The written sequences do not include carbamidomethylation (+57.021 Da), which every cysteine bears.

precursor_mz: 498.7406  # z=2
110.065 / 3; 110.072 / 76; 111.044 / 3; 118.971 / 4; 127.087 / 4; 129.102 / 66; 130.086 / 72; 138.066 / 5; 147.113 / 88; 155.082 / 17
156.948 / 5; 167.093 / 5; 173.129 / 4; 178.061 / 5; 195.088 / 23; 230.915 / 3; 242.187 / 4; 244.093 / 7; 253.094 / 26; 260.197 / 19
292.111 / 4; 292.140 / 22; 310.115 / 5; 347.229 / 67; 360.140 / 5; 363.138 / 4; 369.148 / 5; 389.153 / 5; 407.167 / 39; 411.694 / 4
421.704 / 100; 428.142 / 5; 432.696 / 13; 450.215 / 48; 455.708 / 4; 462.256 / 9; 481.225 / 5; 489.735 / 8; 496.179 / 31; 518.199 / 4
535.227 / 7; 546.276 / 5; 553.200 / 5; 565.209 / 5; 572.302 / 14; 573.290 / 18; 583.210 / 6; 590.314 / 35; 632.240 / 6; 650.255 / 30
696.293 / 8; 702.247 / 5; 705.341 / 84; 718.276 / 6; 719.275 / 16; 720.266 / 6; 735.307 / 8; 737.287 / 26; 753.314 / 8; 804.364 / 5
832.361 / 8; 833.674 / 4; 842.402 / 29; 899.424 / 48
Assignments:
y1 +K 147.113
y2 +L 260.197
y3 +S 347.229
y4 +D 462.256
y5 +Q 590.314
y6 +D 705.341
y7 +H 842.402
y7++ 421.704
y8 +G 899.424
y8++ 450.215
b2 +PG 155.082
b3 +H 292.140
b4 +D 407.167
b5 +Q 535.227
b6 +D 650.255
b7 +S 737.287
b7++ 369.148
y1-H2O 129.102
y1-NH3 130.086
y2-H2O 242.187
y5-H2O 572.302
y5-NH3 573.290
b4-H2O 389.153
b5-NH3 518.199
b6-H2O 632.240
b7-H2O 719.275
b7-NH3 720.266
b7-H2O++ 360.140
b8-H2O 832.361
a2 127.087
precursor-H2O++ 489.735
internal GH-CO 167.093
internal GH 195.088
internal DQ 244.093
internal HD 253.094
internal GHD 310.115
internal HDQD 496.179
imm H 110.072
Rank 1: PGHDQDSLK - 0.99
Mods: none
Elemental formula: C41H65N13O16
Mass error: -0.6 ppm
Intensity explained: 89%
Species: Homo sapiens
Measured neutral mass: 995.467 Da

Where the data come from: Sample: Homo sapiens. Precursor fragmentation: HCD.